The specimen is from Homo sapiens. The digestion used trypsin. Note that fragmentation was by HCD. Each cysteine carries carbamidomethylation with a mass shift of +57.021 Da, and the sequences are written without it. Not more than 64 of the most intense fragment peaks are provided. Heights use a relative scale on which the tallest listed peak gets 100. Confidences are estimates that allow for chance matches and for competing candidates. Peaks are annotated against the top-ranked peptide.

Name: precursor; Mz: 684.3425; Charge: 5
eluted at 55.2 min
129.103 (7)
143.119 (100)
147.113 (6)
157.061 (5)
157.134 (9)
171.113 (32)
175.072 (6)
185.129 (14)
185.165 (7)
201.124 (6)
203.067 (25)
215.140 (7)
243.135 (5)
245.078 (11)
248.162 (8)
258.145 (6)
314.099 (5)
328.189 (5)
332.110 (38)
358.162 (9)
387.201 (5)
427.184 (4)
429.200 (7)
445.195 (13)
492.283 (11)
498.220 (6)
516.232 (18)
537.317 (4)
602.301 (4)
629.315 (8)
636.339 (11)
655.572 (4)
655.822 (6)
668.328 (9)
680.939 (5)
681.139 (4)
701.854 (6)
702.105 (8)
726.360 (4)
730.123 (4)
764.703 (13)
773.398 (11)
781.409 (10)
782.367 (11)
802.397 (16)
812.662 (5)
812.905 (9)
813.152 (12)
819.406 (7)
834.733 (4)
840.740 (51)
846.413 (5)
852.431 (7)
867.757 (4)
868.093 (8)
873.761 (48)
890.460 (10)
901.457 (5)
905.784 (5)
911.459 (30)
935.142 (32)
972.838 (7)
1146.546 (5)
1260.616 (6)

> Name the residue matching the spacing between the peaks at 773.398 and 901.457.
A residue mass of 128.059, that of glutamine (Q), matches the observed gap of 128.059.

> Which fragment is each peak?
y1 = 147.113 | y2 = 248.162 | y4 = 492.283 | y6 = 636.339 | y7 = 773.398 | y7++ = 387.201 | y8 = 901.457 | y14++ = 782.367 | y15++ = 846.413 | y16+++ = 602.301 | y19+++ = 726.360 | y20++ = 1146.546 | y20+++ = 764.703 | y21+++ = 802.397 | y22++ = 1260.616 | y22+++ = 840.740 | y23+++ = 873.761 | y24+++ = 911.459 | y25+++ = 935.142 | y26+++ = 972.838 | b2 = 171.113 | b3 = 258.145 | y1-H2O = 129.103 | b7-H2O = 668.328 | b8-H2O = 781.409 | a2 = 143.119 | precursor-NH3^5 = 680.939 | LA-CO internal = 157.134 | SD-CO internal = 175.072 | LA internal = 185.129 | LS internal = 201.124 | SD internal = 203.067 | EL-CO internal = 215.140 | EL internal = 243.135 | DE internal = 245.078 | SDE-H2O internal = 314.099 | LVD internal = 328.189 | SDE internal = 332.110 | DEL internal = 358.162 | DELA internal = 429.200 | LSDE internal = 445.195 | precursor-NH3^5 isotope = 681.139

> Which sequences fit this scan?
GLSDELALVDLDEDKLKGETM[Oxidation]DLQHGSPFTK
Estimated confidence: secure, 99%

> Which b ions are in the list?
b2 and b3.

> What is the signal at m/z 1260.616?
The peak at m/z 1260.616 is the ion y22++, which here means the last 22 residues (DLDEDKLKGETMDLQHGSPFTK), charge 2+.

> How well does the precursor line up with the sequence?
We calculate m/z 684.3404, so the error is +3.0 ppm.

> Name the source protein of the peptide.
L-lactate dehydrogenase A-like 6B (LDHAL6B, Q9BYZ2), residues 92 to 122.